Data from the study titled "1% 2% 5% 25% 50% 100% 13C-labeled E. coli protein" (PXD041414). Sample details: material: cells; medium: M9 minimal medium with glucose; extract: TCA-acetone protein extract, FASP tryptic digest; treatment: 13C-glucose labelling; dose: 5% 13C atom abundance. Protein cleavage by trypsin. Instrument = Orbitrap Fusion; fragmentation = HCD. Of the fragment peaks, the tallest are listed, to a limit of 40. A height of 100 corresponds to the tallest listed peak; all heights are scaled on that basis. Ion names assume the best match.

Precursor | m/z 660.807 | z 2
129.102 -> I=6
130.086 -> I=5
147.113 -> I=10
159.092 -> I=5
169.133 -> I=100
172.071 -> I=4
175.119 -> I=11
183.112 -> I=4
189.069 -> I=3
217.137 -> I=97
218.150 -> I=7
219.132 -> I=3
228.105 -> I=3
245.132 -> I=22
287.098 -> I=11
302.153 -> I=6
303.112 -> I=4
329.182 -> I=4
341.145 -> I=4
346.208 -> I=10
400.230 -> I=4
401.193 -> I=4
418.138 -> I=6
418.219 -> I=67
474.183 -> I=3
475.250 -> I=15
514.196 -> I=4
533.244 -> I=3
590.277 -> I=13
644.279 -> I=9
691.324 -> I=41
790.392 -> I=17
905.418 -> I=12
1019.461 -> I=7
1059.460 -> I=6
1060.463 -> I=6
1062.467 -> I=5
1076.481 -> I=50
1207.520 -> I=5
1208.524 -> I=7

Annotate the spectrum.
147.113 -> y1 +K, 218.150 -> y2 +A, 346.208 -> y3 +Q, 475.250 -> y4 +E, 590.277 -> y5 +D, 691.324 -> y6 +T, 790.392 -> y7 +V, 905.418 -> y8 +D, 1019.461 -> y9 +N, 1076.481 -> y10 +G, 1207.520 -> y11 +M, 245.132 -> b2 +LM, 302.153 -> b3 +G, 129.102 -> y1-H2O, 130.086 -> y1-NH3, 329.182 -> y3-NH3, 1059.460 -> y10-NH3, 514.196 -> b5-NH3, 217.137 -> a2, 172.071 -> int(GN), 189.069 -> int(MG), 287.098 -> int(GND), 303.112 -> int(MGN), 418.138 -> int(MGND), 474.183 -> int(TDEQ), 1060.463 -> y10-NH3 13C, 1208.524 -> y11 13C

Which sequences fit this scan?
{"LMGNDVTDEQAK": 0.99}

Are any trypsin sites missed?
No missed cleavages.

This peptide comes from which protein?
Soluble lytic murein transglycosylase (slt, P0AGC4), residues 289 to 300.